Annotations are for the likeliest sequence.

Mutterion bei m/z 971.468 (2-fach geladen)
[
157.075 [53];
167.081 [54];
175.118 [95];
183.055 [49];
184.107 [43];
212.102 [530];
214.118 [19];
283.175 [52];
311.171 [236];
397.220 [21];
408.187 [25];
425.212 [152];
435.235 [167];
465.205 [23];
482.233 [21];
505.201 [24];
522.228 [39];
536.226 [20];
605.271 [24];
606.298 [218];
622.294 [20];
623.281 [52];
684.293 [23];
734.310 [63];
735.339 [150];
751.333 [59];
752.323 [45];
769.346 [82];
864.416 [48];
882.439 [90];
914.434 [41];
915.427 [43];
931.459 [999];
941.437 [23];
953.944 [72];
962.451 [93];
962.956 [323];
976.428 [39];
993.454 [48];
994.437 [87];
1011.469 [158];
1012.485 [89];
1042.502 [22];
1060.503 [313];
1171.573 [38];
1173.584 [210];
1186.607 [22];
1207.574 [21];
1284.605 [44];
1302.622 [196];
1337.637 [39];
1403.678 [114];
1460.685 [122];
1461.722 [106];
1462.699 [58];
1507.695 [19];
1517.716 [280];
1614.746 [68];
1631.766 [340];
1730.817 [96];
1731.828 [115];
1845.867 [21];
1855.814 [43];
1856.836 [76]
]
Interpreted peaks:
- y1, 175.118
- y3, 435.235
- y5, 606.298
- y6, 735.339
- y8, 931.459
- y9, 1060.503
- y10, 1173.584
- y11, 1302.622
- y12, 1403.678
- y13, 1460.685
- y14, 1517.716
- y15, 1631.766
- y16, 1730.817
- b2, 212.102
- b3, 311.171
- b4, 425.212
- b5, 482.233
- b8, 769.346
- b10, 1011.469
- b15, 1507.695
- y8-NH3, 914.434
- y9-H2O, 1042.502
- y11-H2O, 1284.605
- y15-NH3, 1614.746
- b4-NH3, 408.187
- b5-NH3, 465.205
- b6-NH3, 522.228
- b7-H2O, 622.294
- b7-NH3, 623.281
- b8-H2O, 751.333
- b8-NH3, 752.323
- b9-H2O, 864.416
- b10-H2O, 993.454
- b10-NH3, 994.437
- a2, 184.107
- a3, 283.175
- a4, 397.220
- p-H2O(2+), 962.451
- p-NH3(2+), 962.956
- int(NV), 214.118
- y16+i, 1731.828
Likeliest peptide: PNVNGGTELEPVEGNPYR, 99%
Molecular formula: C83H128N24O30 | Intensity explained: 84% | Backbone bonds with an ion: 13 of 17 | Protein: Nuclear pore complex protein Nup107 (NUP107, P57740) | Residues: 387-404 | Protein's organism: Homo sapiens

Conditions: Source organism: Homo sapiens. Sample details: run type: fraction series; strain: Jurkat; material: cell lysate; extract: ubiquitinated peptides (COFRADIC enrichment); method: Q Exactive. Precursors were fragmented using HCD.